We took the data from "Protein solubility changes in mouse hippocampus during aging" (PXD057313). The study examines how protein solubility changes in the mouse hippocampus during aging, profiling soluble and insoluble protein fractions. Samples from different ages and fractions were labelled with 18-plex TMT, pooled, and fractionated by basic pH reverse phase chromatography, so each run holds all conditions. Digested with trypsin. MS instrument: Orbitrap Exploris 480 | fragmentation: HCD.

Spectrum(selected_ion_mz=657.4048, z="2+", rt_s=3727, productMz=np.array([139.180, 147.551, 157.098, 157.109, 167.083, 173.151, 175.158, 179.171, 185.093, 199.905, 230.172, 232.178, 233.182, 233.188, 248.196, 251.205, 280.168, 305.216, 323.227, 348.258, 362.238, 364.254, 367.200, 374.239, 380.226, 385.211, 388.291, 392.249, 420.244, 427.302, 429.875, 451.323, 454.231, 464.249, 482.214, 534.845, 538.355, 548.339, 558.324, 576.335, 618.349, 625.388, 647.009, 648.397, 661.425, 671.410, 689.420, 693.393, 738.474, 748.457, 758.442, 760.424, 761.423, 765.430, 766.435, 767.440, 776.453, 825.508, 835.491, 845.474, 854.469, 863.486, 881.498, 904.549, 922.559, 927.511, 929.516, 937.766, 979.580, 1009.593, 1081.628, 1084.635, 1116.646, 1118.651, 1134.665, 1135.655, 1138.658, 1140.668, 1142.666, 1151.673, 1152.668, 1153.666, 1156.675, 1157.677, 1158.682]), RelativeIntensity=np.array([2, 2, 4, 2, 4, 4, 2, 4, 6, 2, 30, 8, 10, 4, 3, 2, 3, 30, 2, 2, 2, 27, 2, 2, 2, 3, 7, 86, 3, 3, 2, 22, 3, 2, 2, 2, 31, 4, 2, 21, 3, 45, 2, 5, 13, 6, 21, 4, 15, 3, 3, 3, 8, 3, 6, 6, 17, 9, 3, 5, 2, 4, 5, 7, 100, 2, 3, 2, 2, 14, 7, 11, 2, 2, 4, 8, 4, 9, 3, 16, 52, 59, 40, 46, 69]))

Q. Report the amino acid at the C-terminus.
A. That is lysine (K).

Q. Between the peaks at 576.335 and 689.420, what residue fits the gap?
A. gap=113.085; residue=leucine or isoleucine (L/I); residue mass=113.084

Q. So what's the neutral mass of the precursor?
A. It comes to 1312.795 Da, via (m/z − 1.00728) × 2.

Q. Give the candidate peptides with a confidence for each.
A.
#1 (tmtpro)-SPSLSSK(tmtpro) | 99%

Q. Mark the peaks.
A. 451.32: y1; 538.36: y2; 625.39: y3; 738.47: y4; 825.51: y5; 922.56: y6; 392.25: b1; 576.34: b3; 689.42: b4; 776.45: b5; 863.49: b6; 904.55: y6-H2O; 558.32: b3-H2O; 671.41: b4-H2O; 758.44: b5-H2O; 845.47: b6-H2O; 364.25: a1; 548.34: a3; 661.43: a4; 748.46: a5; 835.49: a6; 648.40: prec-H2O++; 157.10: internal PS-CO; 167.08: internal PS-H2O; 185.09: internal PS; 385.21: internal PSLS; 305.22: whole tag

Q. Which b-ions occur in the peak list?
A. b1, b3, b4, b5 and b6.